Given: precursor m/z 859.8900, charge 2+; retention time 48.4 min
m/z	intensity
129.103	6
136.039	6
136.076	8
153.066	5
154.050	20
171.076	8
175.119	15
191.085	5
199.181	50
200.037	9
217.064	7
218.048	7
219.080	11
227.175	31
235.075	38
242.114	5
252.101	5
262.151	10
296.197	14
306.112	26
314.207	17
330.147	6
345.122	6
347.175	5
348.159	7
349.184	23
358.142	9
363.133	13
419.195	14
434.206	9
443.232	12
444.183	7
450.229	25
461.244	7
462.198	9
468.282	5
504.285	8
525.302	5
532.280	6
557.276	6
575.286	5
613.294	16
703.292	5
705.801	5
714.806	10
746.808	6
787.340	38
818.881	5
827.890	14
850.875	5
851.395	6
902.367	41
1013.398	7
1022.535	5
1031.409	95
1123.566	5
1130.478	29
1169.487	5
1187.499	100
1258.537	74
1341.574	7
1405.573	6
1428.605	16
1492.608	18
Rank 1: LLSM(ox)AGVEDC(pam)YTSSR, fairly confident
Mods: oxidation on M4 and propionamide on C10
Intensity explained: 84%
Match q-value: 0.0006
Protein's organism: Ectocarpus siliculosus
Observed mass: 1717.765 Da
Peaks accounted for:
175.119 → y1+
262.151 → y2+
349.184 → y3+
450.229 → y4+
613.294 → y5+
787.340 → y6+
902.367 → y7+
1031.409 → y8+
1130.478 → y9+
1187.499 → y10+
1258.537 → y11+
1405.573 → y12+
703.292 → y12++
1492.608 → y13+
746.808 → y13++
227.175 → b2+
314.207 → b3+
461.244 → b4+
532.280 → b5+
1013.398 → y8-H2O+
1169.487 → y10-H2O+
1341.574 → y12-CH4SO+
1428.605 → y13-CH4SO+
714.806 → y13-CH4SO++
296.197 → b3-H2O+
443.232 → b4-H2O+
468.282 → b5-CH4SO+
525.302 → b6-CH4SO+
199.181 → a2+
504.285 → a5+
827.890 → p-CH4SO++
191.085 → M(ox)A-CO internal
217.064 → SM(ox)-H2O internal
219.080 → M(ox)A internal
235.075 → SM(ox) internal
306.112 → SM(ox)A internal
330.147 → LSM(ox)-H2O internal
348.159 → LSM(ox) internal
363.133 → SM(ox)AG internal
419.195 → LSM(ox)A internal
136.076 → Imm-Y

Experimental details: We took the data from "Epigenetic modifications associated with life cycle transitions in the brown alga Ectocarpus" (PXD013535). The material is from Ectocarpus siliculosus. Sample conditions: strain: Ec32; material: histones from isolated nuclei; extract: acid-extracted histones, SDS-PAGE gel band, protease digest. Digestion was done with trypsin. The spectra come from Q Exactive HF-X, and fragmentation was by HCD.